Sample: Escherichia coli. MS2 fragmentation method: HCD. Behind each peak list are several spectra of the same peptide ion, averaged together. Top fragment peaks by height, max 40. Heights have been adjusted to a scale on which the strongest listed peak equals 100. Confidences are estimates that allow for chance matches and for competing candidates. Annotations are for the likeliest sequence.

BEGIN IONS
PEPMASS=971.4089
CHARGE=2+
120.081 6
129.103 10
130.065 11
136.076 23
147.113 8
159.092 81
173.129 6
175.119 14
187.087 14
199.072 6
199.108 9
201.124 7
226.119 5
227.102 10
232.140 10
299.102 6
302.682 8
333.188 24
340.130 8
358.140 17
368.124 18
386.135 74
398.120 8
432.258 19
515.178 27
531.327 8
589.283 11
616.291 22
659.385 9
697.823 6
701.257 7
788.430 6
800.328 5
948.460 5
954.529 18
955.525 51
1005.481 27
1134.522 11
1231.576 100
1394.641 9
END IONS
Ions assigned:
175.12,y1
232.14,y2
333.19,y3
432.26,y4
531.33,y5
659.39,y6
788.43,y7
948.46,y8
1005.48,y9
1134.52,y10
1231.58,y11
616.29,y11^2+
1394.64,y12
697.82,y12^2+
173.13,internal-VT-28
199.11,internal-PE-28
201.12,internal-VT
227.10,internal-PE
701.26,internal-PEGC[Carbamidomethyl]EQ
136.08,immonium Y
159.09,immonium W
Candidates:
#1 CEWEYPEGC[Carbamidomethyl]EQVVTGR - high
Modifications: carbamidomethylation on C9 | Elemental formula: C82H120N22O29S2 | Matched intensity: 57% | Bonds covered: 12 of 15